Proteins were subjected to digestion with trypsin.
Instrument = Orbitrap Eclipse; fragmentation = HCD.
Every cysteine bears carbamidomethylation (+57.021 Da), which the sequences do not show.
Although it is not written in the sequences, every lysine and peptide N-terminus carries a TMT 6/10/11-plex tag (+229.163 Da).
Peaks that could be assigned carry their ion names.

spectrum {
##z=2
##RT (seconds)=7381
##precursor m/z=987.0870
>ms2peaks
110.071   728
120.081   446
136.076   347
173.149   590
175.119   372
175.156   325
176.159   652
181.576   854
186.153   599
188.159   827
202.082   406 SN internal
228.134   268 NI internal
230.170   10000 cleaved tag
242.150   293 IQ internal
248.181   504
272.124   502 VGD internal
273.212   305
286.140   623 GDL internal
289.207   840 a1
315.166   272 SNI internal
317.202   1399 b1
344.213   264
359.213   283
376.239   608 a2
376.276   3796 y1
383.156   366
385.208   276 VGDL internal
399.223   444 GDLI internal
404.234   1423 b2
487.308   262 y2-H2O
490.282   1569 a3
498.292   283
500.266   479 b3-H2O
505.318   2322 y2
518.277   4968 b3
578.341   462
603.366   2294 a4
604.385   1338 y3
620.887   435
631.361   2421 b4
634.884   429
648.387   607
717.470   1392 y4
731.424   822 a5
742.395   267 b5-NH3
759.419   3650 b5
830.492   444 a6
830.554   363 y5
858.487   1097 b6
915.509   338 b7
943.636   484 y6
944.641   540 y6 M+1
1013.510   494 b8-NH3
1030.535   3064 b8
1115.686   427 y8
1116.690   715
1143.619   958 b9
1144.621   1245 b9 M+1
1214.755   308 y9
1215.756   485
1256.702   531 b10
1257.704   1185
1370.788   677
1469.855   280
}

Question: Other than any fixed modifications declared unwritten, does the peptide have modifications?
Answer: None to report.

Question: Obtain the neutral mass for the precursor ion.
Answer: A neutral mass of 1972.159 Da follows from (m/z − 1.00728) × 2.

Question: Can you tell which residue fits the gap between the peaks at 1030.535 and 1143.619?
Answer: The gap is 113.084, which matches leucine or isoleucine (L/I), residue mass 113.084.

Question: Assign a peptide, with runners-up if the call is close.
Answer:
1. SSNIQVGDLILVEK (99%)

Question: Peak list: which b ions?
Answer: b1, b2, b3, b4, b5, b6, b7, b8, b9 and b10.

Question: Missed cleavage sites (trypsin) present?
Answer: No site was missed.

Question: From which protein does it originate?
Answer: Probable phospholipid-transporting ATPase IIA (Atp9a, O70228), residues 152 to 165.